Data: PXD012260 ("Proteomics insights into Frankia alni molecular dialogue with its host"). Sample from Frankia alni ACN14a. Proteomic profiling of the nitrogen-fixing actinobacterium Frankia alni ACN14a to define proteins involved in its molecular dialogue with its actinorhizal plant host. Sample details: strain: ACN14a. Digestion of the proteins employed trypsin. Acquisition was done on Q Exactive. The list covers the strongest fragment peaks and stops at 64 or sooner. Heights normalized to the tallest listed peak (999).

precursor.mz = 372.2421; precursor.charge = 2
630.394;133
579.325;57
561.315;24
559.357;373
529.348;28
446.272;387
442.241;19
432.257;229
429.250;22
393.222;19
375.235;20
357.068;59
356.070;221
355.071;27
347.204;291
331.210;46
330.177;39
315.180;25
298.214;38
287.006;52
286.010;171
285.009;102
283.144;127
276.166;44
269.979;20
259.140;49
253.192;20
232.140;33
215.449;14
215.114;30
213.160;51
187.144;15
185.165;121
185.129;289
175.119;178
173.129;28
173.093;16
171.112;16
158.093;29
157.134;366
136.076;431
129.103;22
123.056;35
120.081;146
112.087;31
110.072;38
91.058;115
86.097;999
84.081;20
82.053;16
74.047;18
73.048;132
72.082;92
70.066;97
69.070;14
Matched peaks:
72.082: Imm-V
86.097: Imm-L/I
112.087: Imm-R-NH3
157.134: a2
158.093: y1-NH3
171.112: internal VA
173.093: internal AT
175.119: y1
185.129: b2
185.165: internal IV-CO
213.160: internal IV
259.140: y2-NH3
276.166: y2
298.214: b3
330.177: y3-NH3
347.204: y3
429.250: y4-NH3
446.272: y4
559.357: y5
630.394: y6
Match: LAIVATR (99%)
PTMs: none; Calculated monoisotopic mass: 742.4701 Da; Mass error: -0.6 ppm; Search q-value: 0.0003; Protein match: 6,7-dimethyl-8-ribityllumazine synthase (ribE, Q0RF95); Location: 10-16; Measured neutral mass: 742.470 Da; Residues the ladder does not order: none